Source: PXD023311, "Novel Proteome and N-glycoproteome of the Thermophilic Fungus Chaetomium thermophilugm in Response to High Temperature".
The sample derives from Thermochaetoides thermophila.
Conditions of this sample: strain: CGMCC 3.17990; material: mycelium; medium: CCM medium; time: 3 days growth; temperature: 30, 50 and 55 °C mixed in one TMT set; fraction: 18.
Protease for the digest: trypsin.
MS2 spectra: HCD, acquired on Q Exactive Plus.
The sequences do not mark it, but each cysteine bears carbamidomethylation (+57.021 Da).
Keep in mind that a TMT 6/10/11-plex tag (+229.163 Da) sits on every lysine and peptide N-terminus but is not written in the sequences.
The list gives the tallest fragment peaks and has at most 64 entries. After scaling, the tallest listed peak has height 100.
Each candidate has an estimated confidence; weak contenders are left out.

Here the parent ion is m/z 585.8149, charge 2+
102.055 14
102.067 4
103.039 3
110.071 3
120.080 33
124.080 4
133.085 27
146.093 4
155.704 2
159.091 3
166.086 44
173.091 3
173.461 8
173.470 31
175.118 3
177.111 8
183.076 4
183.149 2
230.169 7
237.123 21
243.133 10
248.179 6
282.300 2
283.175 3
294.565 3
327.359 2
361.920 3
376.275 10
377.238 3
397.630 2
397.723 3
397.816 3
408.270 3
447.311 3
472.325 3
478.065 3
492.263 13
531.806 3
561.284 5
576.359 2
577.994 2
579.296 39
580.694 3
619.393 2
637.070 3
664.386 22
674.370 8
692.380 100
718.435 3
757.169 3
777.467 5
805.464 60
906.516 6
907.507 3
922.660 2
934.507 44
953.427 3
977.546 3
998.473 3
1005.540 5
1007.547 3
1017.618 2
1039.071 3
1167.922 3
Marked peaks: imm(E) at 102.055, imm(F) at 120.080, y(1) at 166.086, tag ion at 230.169, y(2) at 237.123, internal-LE at 243.133, b(1) at 377.238, b(2) at 492.263, b(3)-H2O at 561.284, b(3) at 579.296, a(4) at 664.386, b(4)-H2O at 674.370, b(4) at 692.380, a(5) at 777.467, b(5) at 805.464, a(6) at 906.516, b(6) at 934.507, a(7) at 977.546, b(7) at 1005.540
Rank 1: FDSILEAF (prob. 0.99)
Modifications: only the fixed ones
Calculated monoisotopic mass: 1169.6171 Da
Share of listed intensity explained: 69%
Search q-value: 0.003
Taxon: Chaetomium thermophilum
Observed mass: 1169.615 Da